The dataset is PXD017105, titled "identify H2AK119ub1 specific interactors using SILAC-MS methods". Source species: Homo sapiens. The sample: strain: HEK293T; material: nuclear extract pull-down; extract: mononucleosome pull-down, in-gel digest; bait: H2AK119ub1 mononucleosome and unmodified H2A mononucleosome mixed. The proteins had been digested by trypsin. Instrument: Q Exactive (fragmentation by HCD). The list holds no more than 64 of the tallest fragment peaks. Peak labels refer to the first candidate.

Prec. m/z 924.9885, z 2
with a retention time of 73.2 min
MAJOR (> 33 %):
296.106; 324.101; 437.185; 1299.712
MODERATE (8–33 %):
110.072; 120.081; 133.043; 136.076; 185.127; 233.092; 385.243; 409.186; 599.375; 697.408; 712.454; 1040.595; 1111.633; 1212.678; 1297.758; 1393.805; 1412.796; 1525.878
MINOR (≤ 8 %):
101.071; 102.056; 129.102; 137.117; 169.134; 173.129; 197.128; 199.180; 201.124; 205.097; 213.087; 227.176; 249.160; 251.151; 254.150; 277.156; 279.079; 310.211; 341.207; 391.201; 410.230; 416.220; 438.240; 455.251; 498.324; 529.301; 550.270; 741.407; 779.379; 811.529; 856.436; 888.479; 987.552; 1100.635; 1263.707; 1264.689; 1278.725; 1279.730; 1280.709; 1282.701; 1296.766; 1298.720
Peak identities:
m/z 185.13: y1 +R(+10)
m/z 385.24: y3 +SL
m/z 498.32: y4 +L
m/z 599.38: y5 +T
m/z 712.45: y6 +L
m/z 811.53: y7 +V
m/z 1040.60: y9 +DN
m/z 1111.63: y10 +A
m/z 1212.68: y11 +T
m/z 1299.71: y12 +S
m/z 1412.80: y13 +L
m/z 1525.88: y14 +I
m/z 324.10: b2 +C(cam)Y
m/z 437.19: b3 +I
m/z 550.27: b4 +L
m/z 133.04: a1
m/z 296.11: a2
m/z 409.19: a3
m/z 173.13: internal-LS-CO
m/z 199.18: internal-IL-CO
m/z 201.12: internal-LS
m/z 227.18: internal-IL
m/z 249.16: internal-YI-CO
m/z 277.16: internal-YI
m/z 136.08: Y immonium
Candidates, best first:
1) C(cam)YILSTADNVLTLSLR(+10) (very strong, 99%)
Mods: carbamidomethylation on C1 and a heavy SILAC label on R16 | Cleavages seen: 12 of 15 | Order not fixed by the main ion series: C1-Y2, D8-N9, S14-L15